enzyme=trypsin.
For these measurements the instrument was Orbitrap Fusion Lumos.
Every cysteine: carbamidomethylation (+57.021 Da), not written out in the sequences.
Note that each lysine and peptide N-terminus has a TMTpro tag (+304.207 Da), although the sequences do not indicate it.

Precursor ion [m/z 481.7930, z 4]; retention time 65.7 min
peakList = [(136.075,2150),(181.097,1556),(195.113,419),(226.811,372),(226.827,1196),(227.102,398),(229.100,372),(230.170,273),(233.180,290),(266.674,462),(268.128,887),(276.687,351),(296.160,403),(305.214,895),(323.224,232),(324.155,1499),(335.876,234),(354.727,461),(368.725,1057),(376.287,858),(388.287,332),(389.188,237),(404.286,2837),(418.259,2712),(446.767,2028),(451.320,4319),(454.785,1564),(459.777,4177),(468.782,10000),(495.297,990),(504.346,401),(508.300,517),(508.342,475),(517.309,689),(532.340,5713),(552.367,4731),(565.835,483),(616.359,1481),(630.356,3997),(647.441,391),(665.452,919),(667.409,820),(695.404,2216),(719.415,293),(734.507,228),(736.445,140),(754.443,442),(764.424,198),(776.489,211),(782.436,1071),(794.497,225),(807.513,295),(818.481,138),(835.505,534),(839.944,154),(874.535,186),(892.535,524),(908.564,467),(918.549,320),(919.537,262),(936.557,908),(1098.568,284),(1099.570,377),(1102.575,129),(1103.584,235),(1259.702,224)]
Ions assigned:
468.782	b6++
552.367	y2+
451.320	y1+
459.777	b6-H2O++
630.356	b9++
418.259	b5++
695.404	y10-NH3++
324.155	int PPE
368.725	b4++
665.452	y3+
936.557	b6+
305.214	cleaved tag
517.309	b7++
835.505	b5+
508.300	b7-H2O++
565.835	b8++
908.564	a6+
195.113	int PP
296.160	int TPP
227.102	int PE
647.441	y3-H2O+
276.687	y2++
918.549	b6-H2O+
807.513	a5+
719.415	b4-NH3+
919.537	b6-NH3+
794.497	y4+
1259.702	b9+
776.489	y4-H2O+
736.445	b4+
818.481	b5-NH3+
Top candidate: RGFAVTPPELTK
Match confidence: 0.99
Competing matches: nothing close
Cleavages seen: 8 of 11 | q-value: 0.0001 | Measured neutral mass: 1923.143 Da | Residues whose order the peaks leave open: R1-A4